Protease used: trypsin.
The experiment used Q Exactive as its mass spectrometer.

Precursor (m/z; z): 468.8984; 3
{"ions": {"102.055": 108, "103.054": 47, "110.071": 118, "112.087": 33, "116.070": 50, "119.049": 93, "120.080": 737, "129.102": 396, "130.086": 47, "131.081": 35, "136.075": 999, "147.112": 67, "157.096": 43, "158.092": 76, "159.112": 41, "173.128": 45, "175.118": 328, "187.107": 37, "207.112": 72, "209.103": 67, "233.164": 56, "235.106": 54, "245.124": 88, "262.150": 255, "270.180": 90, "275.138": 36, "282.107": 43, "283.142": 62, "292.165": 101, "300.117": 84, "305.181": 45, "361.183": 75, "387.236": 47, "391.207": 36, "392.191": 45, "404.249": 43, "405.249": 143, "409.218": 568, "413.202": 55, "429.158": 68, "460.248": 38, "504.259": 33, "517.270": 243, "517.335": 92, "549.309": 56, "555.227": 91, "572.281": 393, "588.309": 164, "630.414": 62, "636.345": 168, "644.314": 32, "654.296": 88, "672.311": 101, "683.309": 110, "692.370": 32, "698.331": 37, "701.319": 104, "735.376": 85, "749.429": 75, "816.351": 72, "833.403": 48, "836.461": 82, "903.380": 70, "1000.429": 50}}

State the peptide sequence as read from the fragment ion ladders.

Neutral precursor mass: 1403.673 Da, from m/z 468.8984 at charge 3+.

y series from the C-terminal end, starting value H2O + H+ (19.018):
y1 175.118: +156.100 = R
y2 262.150: +87.032 = S
y3 409.218: +147.068 = F
y4 572.281: +163.063 = Y
y5 701.319: +129.038 = E
y6 816.351: +115.032 = D
y7 903.380: +87.029 = S
y8 1000.429: +97.049 = P
The last y ion falls 404.25 short of MH+, which corresponds to a gap (residues unknown)

We read the b series from the N-terminus, starting from a proton (1.007):
b2 292.165: +291.158 = a gap, perhaps K + Y
b3 405.249: +113.084 = L/I
b ion 833.403: +428.154 = a gap (residues unknown)

Putting the steps together: <gap 291.158>LPSDEYFSR. This is not a full sequence. Each L may be isoleucine.

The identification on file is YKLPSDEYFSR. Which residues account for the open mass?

291.158 Da is YK, whose residues add up to 291.158.
Its calculated mass is 1403.672 Da, and the precursor gives 1403.673.

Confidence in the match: 98%
Explained peaks: 136.075 -> imm. Y; 120.080 -> imm. F; 409.218 -> y3; 572.281 -> y4; 175.118 -> y1; 262.150 -> y2; 405.249 -> b3; 683.309 -> y5-H2O; 102.055 -> imm. E; 701.319 -> y5; 292.165 -> b2; 245.124 -> y2-NH3; 300.117 -> PSD internal; 158.092 -> y1-NH3; 816.351 -> y6; 207.112 -> FS-CO internal; 903.380 -> y7; 429.158 -> PSDE internal; 413.202 -> LPSD internal; 235.106 -> FS internal; 1000.429 -> y8; 833.403 -> b7; 387.236 -> b3-H2O; 392.191 -> y3-NH3; 282.107 -> PSD-H2O internal; 391.207 -> y3-H2O; 275.138 -> b2-NH3; 112.087 -> imm. R-NH3